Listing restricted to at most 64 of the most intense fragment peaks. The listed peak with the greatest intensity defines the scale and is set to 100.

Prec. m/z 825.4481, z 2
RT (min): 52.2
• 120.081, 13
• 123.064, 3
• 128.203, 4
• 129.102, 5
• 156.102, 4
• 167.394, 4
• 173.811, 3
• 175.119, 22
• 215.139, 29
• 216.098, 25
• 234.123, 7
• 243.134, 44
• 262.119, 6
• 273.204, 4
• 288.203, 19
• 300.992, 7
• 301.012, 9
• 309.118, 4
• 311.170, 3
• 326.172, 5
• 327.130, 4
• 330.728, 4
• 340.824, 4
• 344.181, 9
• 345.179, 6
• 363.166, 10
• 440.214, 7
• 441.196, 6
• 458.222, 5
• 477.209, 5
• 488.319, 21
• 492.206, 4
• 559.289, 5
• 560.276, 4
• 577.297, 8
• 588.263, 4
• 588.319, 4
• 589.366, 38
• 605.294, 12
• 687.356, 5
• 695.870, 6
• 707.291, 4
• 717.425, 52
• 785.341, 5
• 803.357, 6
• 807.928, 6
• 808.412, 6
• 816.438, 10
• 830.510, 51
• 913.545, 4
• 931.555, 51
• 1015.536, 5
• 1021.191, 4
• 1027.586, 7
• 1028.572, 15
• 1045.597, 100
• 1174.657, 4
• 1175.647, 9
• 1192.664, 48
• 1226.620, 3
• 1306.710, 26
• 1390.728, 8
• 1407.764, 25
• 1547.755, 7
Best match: LETNFNTLQTK(lac)LR
ID confidence: strong, 90%
Elemental formula: C72H120N20O24
Calculated mass: 1648.8784 Da
Mass error: +1.9 ppm
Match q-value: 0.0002
Order taken from the database: L1-E2
What each peak is: immonium F = 120.081, y1 = 175.119, a2 = 215.139, internal TN = 216.098, internal NF-CO = 234.123, b2 = 243.134, internal NF = 262.119, y2 = 288.203, b3-H2O = 326.172, b3 = 344.181, internal TNF = 363.166, b4-H2O = 440.214, b4-NH3 = 441.196, b4 = 458.222, internal TNFN = 477.209, y3 = 488.319, internal ETNF = 492.206, a5 = 577.297, b5-NH3 = 588.263, y9-NH3²⁺ = 588.319, y4 = 589.366, b5 = 605.294, y11-NH3²⁺ = 695.870, y5 = 717.425, b7-NH3 = 803.357, prec-H2O²⁺ = 816.438, y6 = 830.510, y7-H2O = 913.545, y7 = 931.555, y8-H2O = 1027.586, y8-NH3 = 1028.572, y8 = 1045.597, y9-H2O = 1174.657, y9-NH3 = 1175.647, y9 = 1192.664, y10 = 1306.710, y11-NH3 = 1390.728, y11 = 1407.764

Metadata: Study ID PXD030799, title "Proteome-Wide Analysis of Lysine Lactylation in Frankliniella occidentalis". The material is from Frankliniella sp. BIOUG14947-G11. The protease used was trypsin. Tandem mass spectra were obtained on Q Exactive HF by means of HCD fragmentation.